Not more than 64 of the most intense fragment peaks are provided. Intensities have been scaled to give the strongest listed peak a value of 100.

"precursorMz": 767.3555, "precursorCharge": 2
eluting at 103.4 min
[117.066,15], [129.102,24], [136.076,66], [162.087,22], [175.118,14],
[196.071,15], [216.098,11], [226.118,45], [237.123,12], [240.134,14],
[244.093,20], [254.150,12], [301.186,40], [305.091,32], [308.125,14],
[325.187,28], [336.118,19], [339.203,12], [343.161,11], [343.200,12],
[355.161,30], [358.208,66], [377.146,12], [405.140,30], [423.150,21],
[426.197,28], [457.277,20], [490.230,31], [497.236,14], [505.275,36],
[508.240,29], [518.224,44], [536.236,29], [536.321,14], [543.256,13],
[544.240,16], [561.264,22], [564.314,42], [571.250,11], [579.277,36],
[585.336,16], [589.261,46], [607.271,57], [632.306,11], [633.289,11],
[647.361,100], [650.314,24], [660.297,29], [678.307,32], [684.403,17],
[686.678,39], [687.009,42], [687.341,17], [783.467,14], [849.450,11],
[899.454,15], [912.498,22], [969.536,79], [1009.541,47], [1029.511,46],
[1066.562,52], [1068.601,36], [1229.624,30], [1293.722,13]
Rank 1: (+57.02)-SC(+57.02)YGPPNGIQVER (confidence 0.30)
Ions assigned: 117.066 -> a1; 136.076 -> imm Y; 175.118 -> y1; 305.091 -> b2; 505.275 -> y9 2+; 1009.541 -> y9; 1066.562 -> y10; 1229.624 -> y11

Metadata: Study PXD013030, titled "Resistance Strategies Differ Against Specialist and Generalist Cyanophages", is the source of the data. Digestion was done with trypsin. Recorded with HCD fragmentation (instrument: Q Exactive).